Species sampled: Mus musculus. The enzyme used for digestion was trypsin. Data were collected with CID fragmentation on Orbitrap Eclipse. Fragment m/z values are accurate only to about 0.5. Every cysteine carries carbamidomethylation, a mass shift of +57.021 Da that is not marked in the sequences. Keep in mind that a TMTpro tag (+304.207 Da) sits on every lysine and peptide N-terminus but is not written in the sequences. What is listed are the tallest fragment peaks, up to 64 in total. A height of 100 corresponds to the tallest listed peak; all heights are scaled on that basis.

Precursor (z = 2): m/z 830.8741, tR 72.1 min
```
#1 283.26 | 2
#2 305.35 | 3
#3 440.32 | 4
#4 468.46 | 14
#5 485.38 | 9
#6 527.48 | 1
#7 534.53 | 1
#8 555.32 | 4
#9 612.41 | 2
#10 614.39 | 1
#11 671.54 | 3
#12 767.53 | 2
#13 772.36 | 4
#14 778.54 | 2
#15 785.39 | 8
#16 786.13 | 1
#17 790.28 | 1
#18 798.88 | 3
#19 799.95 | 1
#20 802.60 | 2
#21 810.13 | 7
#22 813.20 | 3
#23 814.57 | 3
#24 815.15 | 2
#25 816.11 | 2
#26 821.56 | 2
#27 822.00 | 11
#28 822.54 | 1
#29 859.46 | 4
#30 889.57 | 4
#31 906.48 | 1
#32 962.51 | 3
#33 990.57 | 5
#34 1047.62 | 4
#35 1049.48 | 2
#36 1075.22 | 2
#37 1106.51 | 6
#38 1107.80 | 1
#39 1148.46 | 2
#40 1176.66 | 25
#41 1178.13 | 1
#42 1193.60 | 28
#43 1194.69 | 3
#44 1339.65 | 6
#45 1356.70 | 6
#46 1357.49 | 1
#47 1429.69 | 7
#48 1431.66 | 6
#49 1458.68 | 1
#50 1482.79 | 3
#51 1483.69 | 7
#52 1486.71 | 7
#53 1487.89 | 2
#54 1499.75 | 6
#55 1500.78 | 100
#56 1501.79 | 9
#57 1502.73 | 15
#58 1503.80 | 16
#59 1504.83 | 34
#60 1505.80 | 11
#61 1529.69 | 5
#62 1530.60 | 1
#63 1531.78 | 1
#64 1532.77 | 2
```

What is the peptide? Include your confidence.
YSGCSMGEYFR (firm)

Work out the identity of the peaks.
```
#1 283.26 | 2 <unassigned>
#2 305.35 | 3 <y2-NH3+>
#3 440.32 | 4 <a1+>
#4 468.46 | 14 <b1+>
#5 485.38 | 9 <y3+>
#6 527.48 | 1 <a2+>
#7 534.53 | 1 <unassigned>
#8 555.32 | 4 <b2+>
#9 612.41 | 2 <b3+>
#10 614.39 | 1 <y4+>
#11 671.54 | 3 <y5+>
#12 767.53 | 2 <unassigned>
#13 772.36 | 4 <b4+>
#14 778.54 | 2 <unassigned>
#15 785.39 | 8 <y6-NH3+>
#16 786.13 | 1 <unassigned>
#17 790.28 | 1 <unassigned>
#18 798.88 | 3 <unassigned>
#19 799.95 | 1 <unassigned>
#20 802.60 | 2 <unassigned>
#21 810.13 | 7 <unassigned>
#22 813.20 | 3 <unassigned>
#23 814.57 | 3 <unassigned>
#24 815.15 | 2 <unassigned>
#25 816.11 | 2 <unassigned>
#26 821.56 | 2 <unassigned>
#27 822.00 | 11 <precursor-H2O++>
#28 822.54 | 1 <unassigned>
#29 859.46 | 4 <b5+>
#30 889.57 | 4 <y7+>
#31 906.48 | 1 <unassigned>
#32 962.51 | 3 <a6+>
#33 990.57 | 5 <b6+>
#34 1047.62 | 4 <b7+>
#35 1049.48 | 2 <y8+>
#36 1075.22 | 2 <unassigned>
#37 1106.51 | 6 <y9+>
#38 1107.80 | 1 <unassigned>
#39 1148.46 | 2 <unassigned>
#40 1176.66 | 25 <b8+>
#41 1178.13 | 1 <unassigned>
#42 1193.60 | 28 <y10+>
#43 1194.69 | 3 <y10+ isotope>
#44 1339.65 | 6 <b9+>
#45 1356.70 | 6 <unassigned>
#46 1357.49 | 1 <unassigned>
#47 1429.69 | 7 <unassigned>
#48 1431.66 | 6 <unassigned>
#49 1458.68 | 1 <unassigned>
#50 1482.79 | 3 <unassigned>
#51 1483.69 | 7 <unassigned>
#52 1486.71 | 7 <b10+>
#53 1487.89 | 2 <b10+ isotope>
#54 1499.75 | 6 <unassigned>
#55 1500.78 | 100 <unassigned>
#56 1501.79 | 9 <unassigned>
#57 1502.73 | 15 <unassigned>
#58 1503.80 | 16 <unassigned>
#59 1504.83 | 34 <unassigned>
#60 1505.80 | 11 <unassigned>
#61 1529.69 | 5 <unassigned>
#62 1530.60 | 1 <unassigned>
#63 1531.78 | 1 <unassigned>
#64 1532.77 | 2 <unassigned>
```

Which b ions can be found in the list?
b1, b2, b3, b4, b5, b6, b7, b8, b9 and b10.

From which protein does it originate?
ATP synthase F(1) complex subunit alpha, mitochondrial (Atp5f1a, Q03265), residues 291 to 301.

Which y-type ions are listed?
y3, y4, y5, y7, y8, y9 and y10.